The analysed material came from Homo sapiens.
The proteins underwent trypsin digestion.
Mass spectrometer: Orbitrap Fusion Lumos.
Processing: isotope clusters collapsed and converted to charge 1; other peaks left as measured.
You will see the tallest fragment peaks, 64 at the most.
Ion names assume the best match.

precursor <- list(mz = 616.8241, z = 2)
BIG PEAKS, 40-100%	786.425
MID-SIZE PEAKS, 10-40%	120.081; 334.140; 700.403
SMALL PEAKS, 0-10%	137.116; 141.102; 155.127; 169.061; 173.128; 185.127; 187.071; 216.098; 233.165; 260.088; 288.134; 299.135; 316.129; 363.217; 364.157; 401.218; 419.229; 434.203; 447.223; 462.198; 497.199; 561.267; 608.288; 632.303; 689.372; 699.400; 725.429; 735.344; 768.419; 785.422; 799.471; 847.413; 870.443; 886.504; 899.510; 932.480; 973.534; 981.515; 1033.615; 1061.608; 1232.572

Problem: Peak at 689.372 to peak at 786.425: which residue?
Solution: Subtraction gives 97.053, which matches the residue mass of proline (P) (97.053).

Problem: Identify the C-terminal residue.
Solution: Lysine [K].

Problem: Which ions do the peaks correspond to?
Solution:
F immonium 120.081
y1-18 137.116
y1 155.127
b2-18 169.061
b2 187.071
internal PSN 299.135
b3-18 316.129
b3 334.140
a4 419.229
b4 447.223
internal PSNY 462.198
internal PSNYV 561.267
internal PSNYVA 632.303
y6 689.372
y7-18 768.419
y7 786.425
y8 899.510

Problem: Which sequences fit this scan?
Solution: EGFIPSNYVAK(+8) - firm

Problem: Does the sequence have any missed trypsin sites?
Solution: None present.